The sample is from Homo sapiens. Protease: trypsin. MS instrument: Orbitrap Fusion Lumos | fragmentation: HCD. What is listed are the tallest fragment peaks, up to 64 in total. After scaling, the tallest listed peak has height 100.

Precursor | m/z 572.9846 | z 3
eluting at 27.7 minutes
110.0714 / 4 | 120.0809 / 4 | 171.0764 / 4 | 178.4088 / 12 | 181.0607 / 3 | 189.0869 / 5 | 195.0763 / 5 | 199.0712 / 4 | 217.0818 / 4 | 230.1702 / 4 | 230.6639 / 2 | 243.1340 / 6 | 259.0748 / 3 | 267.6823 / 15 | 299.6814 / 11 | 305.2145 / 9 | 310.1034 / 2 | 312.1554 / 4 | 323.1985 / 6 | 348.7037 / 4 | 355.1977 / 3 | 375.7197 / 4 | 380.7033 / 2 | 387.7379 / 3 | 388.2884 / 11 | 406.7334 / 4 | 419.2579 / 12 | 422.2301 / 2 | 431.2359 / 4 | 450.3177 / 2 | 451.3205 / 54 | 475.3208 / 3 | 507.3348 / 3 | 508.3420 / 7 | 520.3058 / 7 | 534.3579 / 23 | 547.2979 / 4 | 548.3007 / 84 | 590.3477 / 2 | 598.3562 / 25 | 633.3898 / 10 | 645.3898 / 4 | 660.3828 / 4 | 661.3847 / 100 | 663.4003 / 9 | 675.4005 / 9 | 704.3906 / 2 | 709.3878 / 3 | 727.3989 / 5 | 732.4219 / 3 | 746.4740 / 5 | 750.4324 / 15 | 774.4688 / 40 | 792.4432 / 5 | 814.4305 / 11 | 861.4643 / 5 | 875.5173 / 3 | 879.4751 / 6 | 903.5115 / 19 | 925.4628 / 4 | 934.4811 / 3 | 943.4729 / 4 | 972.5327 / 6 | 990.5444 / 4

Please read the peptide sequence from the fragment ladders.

Charge 3+ and m/z 572.9846 put the neutral mass of the precursor at 1715.932 Da.

We read the y series from the C-terminus, starting from water plus a proton (19.018):
y1 451.3205: +432.3027 = K(+304.21)
y2 598.3562: +147.0357 = M(+15.99)
y3 727.3989: +129.0427 = E
y4 814.4305: +87.0316 = S
y5 943.4729: +129.0424 = E
From: last y ion; to: whole peptide (MH+); difference: 773.47 = an unread stretch

In the b series, reading runs from the N-terminus and begins at a proton (1.007):
b1 419.2579: +418.2506 = N with the terminal +304.21
b2 548.3007: +129.0428 = E
b3 661.3847: +113.0840 = L/I
b4 774.4688: +113.0841 = L/I
b5 903.5115: +129.0427 = E
b6 990.5444: +87.0329 = S
MH+ less water exceeds the last b ion by 708.38, corresponding to an unread stretch

Peptide matched to the spectrum: [TMTpro]-NELLESEM[Oxidation]K[TMTpro], computed mass 1715.926 Da. Caveat: nothing in these steps tells L from I.

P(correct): 99%
Peaks accounted for:
  189.0869 int(ES-CO)
  199.0712 int(ES-H2O)
  217.0818 int(ES)
  243.1340 int(EL)
  267.6823 y(2)-CH4SO²⁺
  299.6814 y(2)²⁺
  305.2145 whole tag
  355.1977 y(3)-H2O²⁺
  419.2579 b(1)
  451.3205 y(1)
  520.3058 a(2)
  534.3579 y(2)-CH4SO
  548.3007 b(2)
  598.3562 y(2)
  633.3898 a(3)
  661.3847 b(3)
  663.4003 y(3)-CH4SO
  709.3878 y(3)-H2O
  727.3989 y(3)
  746.4740 a(4)
  750.4324 y(4)-CH4SO
  774.4688 b(4)
  814.4305 y(4)
  875.5173 a(5)
  879.4751 y(5)-CH4SO
  903.5115 b(5)
  925.4628 y(5)-H2O
  943.4729 y(5)
  972.5327 b(6)-H2O
  990.5444 b(6)